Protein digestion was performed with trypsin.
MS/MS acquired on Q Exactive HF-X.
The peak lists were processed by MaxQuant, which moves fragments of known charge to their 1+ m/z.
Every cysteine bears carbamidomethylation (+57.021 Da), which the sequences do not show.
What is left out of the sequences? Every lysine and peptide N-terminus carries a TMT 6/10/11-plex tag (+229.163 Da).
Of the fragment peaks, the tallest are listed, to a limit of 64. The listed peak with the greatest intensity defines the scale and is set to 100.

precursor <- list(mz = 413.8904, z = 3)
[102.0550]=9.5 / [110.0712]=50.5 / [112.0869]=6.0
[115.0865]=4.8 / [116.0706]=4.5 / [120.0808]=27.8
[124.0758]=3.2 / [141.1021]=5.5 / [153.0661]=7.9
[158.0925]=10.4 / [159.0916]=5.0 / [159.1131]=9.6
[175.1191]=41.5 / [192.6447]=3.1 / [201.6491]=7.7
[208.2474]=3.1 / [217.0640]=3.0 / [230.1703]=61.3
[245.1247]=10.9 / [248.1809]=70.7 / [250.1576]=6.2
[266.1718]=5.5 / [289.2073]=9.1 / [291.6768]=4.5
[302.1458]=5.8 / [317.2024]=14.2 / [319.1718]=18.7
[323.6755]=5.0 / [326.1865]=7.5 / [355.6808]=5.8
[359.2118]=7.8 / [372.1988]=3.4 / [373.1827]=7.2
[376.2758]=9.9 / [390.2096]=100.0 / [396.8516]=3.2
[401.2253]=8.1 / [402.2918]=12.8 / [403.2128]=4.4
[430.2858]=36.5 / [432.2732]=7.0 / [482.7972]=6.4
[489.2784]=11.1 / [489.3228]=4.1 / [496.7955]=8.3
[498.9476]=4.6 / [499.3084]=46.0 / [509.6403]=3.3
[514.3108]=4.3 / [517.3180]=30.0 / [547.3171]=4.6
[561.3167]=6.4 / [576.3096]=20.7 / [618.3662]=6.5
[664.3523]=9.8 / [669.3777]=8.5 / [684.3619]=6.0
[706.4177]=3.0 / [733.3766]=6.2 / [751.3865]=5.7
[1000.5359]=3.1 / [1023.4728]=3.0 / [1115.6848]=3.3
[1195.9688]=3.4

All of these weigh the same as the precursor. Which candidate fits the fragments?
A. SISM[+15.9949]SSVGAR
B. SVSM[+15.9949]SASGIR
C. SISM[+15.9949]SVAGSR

Answer: C

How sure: firm, 99%
Matched peaks:
175.1191,y1
319.1718,y3
390.2096,y4
489.2784,y5
576.3096,y6
317.2024,b1
430.2858,b2
517.3180,b3
664.3523,b4
751.3865,b5
158.0925,y1-NH3
245.1247,y2-NH3
302.1458,y3-NH3
372.1988,y4-H2O
373.1827,y4-NH3
499.3084,b3-H2O
733.3766,b5-H2O
289.2073,a1
402.2918,a2
489.3228,a3
112.0869,immonium R-NH3
230.1703,cleaved tag